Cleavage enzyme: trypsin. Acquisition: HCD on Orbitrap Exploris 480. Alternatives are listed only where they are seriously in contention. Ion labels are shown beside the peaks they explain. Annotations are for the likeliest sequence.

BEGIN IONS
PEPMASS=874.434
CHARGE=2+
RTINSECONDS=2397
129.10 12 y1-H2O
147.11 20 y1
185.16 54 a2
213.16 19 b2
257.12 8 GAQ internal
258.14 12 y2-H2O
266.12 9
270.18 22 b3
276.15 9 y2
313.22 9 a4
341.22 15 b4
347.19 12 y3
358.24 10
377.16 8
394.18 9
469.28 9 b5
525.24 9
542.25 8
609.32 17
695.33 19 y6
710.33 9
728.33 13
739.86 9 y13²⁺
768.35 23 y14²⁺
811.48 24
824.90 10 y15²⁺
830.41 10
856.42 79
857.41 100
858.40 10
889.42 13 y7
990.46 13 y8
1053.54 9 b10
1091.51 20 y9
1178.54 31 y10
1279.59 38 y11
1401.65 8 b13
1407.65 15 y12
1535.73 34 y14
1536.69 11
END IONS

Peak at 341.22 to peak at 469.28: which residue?
The match is glutamine (Q): gap 128.06, residue mass 128.06.

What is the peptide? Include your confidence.
* VIGAQTSTTH[Carbamidomethyl]ANYAEK (prob. 90%)